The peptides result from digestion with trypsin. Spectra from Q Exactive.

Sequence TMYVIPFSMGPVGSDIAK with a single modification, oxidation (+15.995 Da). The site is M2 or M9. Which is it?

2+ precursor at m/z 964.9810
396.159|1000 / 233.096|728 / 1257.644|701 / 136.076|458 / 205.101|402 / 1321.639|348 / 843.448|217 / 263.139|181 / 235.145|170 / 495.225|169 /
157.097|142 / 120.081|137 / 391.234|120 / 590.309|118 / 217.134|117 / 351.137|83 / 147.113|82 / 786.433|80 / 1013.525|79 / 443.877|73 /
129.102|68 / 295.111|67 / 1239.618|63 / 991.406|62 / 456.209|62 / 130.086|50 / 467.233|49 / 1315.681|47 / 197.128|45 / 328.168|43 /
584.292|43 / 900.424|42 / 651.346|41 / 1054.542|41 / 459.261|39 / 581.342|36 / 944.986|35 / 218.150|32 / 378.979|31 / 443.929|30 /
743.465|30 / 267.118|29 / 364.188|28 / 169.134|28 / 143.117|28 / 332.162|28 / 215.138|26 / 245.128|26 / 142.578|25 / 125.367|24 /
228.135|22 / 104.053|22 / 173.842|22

Putting the modification on M9 matches b2 at 233.096, b3 at 396.159 and b4 at 495.225; putting it on M2 does not. The modification is on M9: TMYVIPFSM(ox)GPVGSDIAK.

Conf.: confident, 99%
What each peak is:
- 104.053: M immonium
- 120.081: F immonium
- 129.102: y1-H2O
- 130.086: y1-NH3
- 136.076: Y immonium
- 147.113: y1
- 157.097: internal VG
- 169.134: internal PV-CO
- 197.128: internal PV
- 205.101: a2
- 217.134: internal PF-CO
- 218.150: y2
- 233.096: b2
- 235.145: internal YV-CO
- 245.128: internal PF
- 263.139: internal YV
- 267.118: internal MY-CO
- 295.111: internal MY
- 332.162: internal PFS
- 396.159: b3
- 456.209: internal PVGSD
- 467.233: a4
- 495.225: b4
- 590.309: y6
- 786.433: y8
- 843.448: y9
- 1013.525: y11-CH4SO
- 1257.644: y13-CH4SO
- 1321.639: y13